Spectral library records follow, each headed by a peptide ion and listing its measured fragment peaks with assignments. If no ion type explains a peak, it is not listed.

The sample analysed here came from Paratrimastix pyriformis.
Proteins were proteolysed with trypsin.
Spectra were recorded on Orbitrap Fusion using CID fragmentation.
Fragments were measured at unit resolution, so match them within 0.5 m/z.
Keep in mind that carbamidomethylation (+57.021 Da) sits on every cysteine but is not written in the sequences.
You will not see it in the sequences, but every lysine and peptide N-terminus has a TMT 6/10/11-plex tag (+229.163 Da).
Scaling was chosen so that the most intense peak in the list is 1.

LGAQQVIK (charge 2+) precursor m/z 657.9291
[315.31, 0.21] a1
[343.28, 0.45] b1
[376.28, 1.00] y1
[400.31, 0.19] b2
[443.24, 0.14] a3
[471.25, 0.35] b3
[489.29, 0.76] y2
[588.39, 0.43] y3
[589.29, 0.03] y3 isotope
[599.35, 0.49] b4
[600.45, 0.07] b4 isotope
[649.18, 0.79] p-H2O 2+
[716.40, 0.41] y4
[717.40, 0.04] y4 isotope
[727.31, 0.52] b5
[728.43, 0.03] b5 isotope
[826.48, 0.73] b6
[844.36, 0.25] y5
[911.55, 0.08] a7
[915.48, 0.20] y6
[939.57, 0.80] b7
[940.56, 0.07] b7 isotope
[972.53, 0.74] y7
Reliability: 0.99

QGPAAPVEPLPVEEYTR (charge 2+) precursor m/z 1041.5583
[330.31, 0.09] a1
[358.28, 0.33] b1
[359.16, 0.06] b1 isotope
[415.23, 0.20] b2
[416.13, 0.06] b2 isotope
[439.21, 0.11] y3
[512.30, 0.07] b3
[555.33, 0.31] a4
[566.26, 0.04] b4-NH3
[568.28, 0.14] y4
[569.20, 0.07] y4 isotope
[583.33, 0.68] b4
[584.36, 0.21] b4 isotope
[626.32, 0.35] a5
[637.29, 0.04] b5-NH3
[654.33, 1.00] b5
[655.33, 0.39] b5 isotope
[697.32, 0.07] y5
[698.17, 0.03] y5 isotope
[751.40, 0.04] b6
[822.44, 0.05] a7
[850.46, 0.21] b7
[851.45, 0.11] b7 isotope
[876.30, 0.06] y7-NH3
[877.34, 0.03] y7-NH3 isotope
[893.41, 0.30] y7
[951.45, 0.05] a8
[979.50, 0.54] b8
[980.54, 0.37] b8 isotope
[1033.49, 0.27] p-NH3 2+
[1103.60, 0.75] y9
[1189.69, 0.25] b10
[1214.62, 0.06] y10-H2O
[1215.66, 0.08] y10-NH3
[1232.66, 0.11] y10
[1331.75, 0.05] y11
[1332.73, 0.03] y11 isotope
[1385.87, 0.06] b12
[1386.82, 0.06] b12 isotope
[1411.75, 0.06] y12-NH3
[1428.78, 0.96] y12
[1499.84, 0.15] y13
[1514.89, 0.07] b13
[1643.86, 0.04] b14
[1667.91, 0.12] y15
[1724.93, 0.16] y16
Reliability: 0.99

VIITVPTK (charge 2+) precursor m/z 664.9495
[301.31, 0.08] a1
[329.30, 0.26] b1
[376.32, 0.08] y1
[414.41, 0.03] a2
[442.30, 0.31] b2
[443.27, 0.02] b2 isotope
[477.34, 0.03] y2
[527.43, 0.02] a3
[555.38, 0.29] b3
[574.33, 1.00] y3
[575.46, 0.06] y3 isotope
[638.39, 0.09] b4-H2O
[673.38, 0.13] y4
[674.41, 0.01] y4 isotope
[727.48, 0.03] a5
[737.55, 0.33] b5-H2O
[755.61, 0.36] b5
[774.54, 0.34] y5
[887.67, 0.30] y6
[953.67, 0.02] b7
[1000.71, 0.29] y7
Reliability: 0.99

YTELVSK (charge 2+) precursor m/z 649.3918
[365.22, 0.19] a1
[376.27, 0.34] y1
[393.20, 0.52] b1
[463.25, 0.93] y2
[494.17, 0.25] b2
[562.28, 0.69] y3
[605.23, 0.05] b3-H2O
[623.21, 0.91] b3
[624.22, 0.09] b3 isotope
[640.34, 0.80] p-H2O 2+
[675.48, 0.75] y4
[736.32, 0.71] b4
[737.46, 0.05] b4 isotope
[804.49, 0.47] y5
[807.47, 0.07] a5
[835.51, 0.74] b5
[887.57, 0.04] y6-H2O
[905.52, 1.00] y6
[906.65, 0.06] y6 isotope
[922.43, 0.25] b6
Reliability: 0.99